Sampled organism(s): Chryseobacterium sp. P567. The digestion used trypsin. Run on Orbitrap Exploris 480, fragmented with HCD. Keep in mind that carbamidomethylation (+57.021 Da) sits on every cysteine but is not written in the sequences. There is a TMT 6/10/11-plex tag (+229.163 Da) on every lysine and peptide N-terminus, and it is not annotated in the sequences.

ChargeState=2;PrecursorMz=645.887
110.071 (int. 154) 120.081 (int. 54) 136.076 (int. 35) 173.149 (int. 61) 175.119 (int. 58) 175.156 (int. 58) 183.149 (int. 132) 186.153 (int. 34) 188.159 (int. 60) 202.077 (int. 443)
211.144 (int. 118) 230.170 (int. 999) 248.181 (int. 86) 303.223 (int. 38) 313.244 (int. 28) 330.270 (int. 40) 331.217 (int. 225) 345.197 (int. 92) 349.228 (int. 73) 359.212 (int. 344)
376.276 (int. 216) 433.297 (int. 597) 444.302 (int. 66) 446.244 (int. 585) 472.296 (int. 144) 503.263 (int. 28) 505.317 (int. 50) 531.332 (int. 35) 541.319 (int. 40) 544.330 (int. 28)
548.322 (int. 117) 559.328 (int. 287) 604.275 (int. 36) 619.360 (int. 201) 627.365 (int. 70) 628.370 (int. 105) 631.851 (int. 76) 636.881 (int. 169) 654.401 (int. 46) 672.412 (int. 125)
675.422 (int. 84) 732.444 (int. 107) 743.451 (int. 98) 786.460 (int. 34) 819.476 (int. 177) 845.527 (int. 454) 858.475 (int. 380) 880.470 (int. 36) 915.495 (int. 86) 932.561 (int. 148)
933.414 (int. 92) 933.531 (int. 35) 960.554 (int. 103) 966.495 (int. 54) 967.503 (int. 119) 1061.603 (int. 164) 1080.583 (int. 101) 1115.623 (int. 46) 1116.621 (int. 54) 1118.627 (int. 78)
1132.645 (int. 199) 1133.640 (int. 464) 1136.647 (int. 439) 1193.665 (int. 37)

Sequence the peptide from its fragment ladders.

Precursor at m/z 645.887 and 2+, hence neutral mass 1289.759 Da.

The y series goes from the C-terminus, and its starting value is water plus a proton (19.018):
y1 376.276: +357.258 = K(+229.16)
y2 433.297: +57.021 = G
y3 548.322: +115.025 = D
y4 619.360: +71.038 = A
y5 732.444: +113.084 = L/I
y6 819.476: +87.032 = S
y7 932.561: +113.085 = L/I
Gap between the last y ion and the whole peptide (MH+): 358.21 = E with the terminal +229.16

Series: b; read from: N-terminus; start: a proton (1.007):
b1 359.212: +358.205 = E with the terminal +229.16
b2 472.296: +113.084 = L/I
b3 559.328: +87.032 = S
b4 672.412: +113.084 = L/I
b5 743.451: +71.039 = A
b6 858.475: +115.024 = D
b7 915.495: +57.020 = G
What remains between the final b ion and the whole peptide (MH+, less water)? 357.26 = K(+229.16)

The match is ELSIADGK (calculated mass 1289.760 Da). The steps do not tell L from I, so the letters chosen there are not shown by the ladders.

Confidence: 0.99
Explained peaks: 376.276 is y1, 433.297 is y2, 548.322 is y3, 619.360 is y4, 732.444 is y5, 819.476 is y6, 932.561 is y7, 359.212 is b1, 472.296 is b2, 559.328 is b3, 672.412 is b4, 743.451 is b5, 858.475 is b6, 915.495 is b7, 541.319 is b3-H2O, 654.401 is b4-H2O, 331.217 is a1, 444.302 is a2, 531.332 is a3, 636.881 is precursor-H2O 2+, 230.170 is whole tag